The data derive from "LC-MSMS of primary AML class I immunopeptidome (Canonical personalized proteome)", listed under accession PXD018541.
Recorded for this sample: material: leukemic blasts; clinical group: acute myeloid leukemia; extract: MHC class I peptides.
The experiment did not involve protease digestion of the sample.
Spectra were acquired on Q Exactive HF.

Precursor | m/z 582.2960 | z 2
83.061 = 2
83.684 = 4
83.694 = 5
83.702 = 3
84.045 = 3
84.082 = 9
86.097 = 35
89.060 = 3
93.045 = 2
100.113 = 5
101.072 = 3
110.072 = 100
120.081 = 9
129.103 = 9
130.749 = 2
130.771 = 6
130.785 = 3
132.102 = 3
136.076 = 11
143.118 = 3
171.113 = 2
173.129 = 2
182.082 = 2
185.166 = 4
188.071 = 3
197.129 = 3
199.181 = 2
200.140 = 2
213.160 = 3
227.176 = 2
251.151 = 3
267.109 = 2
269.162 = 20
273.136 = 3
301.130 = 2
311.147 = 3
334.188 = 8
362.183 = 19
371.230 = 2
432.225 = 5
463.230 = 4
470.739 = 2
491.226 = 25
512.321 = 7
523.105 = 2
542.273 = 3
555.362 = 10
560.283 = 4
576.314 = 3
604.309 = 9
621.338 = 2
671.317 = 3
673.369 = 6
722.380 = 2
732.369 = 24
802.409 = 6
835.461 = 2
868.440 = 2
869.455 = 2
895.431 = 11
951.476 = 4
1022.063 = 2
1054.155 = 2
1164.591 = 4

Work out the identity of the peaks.
y1 (132.102) | y2 (269.162) | y3 (432.225) | y4 (560.283) | y5 (673.369) | y6 (802.409) | b3 (362.183) | b4 (491.226) | b5 (604.309) | b6 (732.369) | b7 (895.431) | y2-H2O (251.151) | y4-H2O (542.273) | a1 (84.045) | a2 (197.129) | a3 (334.188) | a4 (463.230) | a5 (576.314) | internal HE (267.109) | internal YH-CO (273.136) | internal YH (301.130) | immonium L/I (86.097) | immonium Q (101.072) | immonium H (110.072) | immonium Y (136.076)

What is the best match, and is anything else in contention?
(-17.03)-QLHEIQYHL (0.99)

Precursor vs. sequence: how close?
Error in ppm: +0.3 (calculated m/z 582.2958).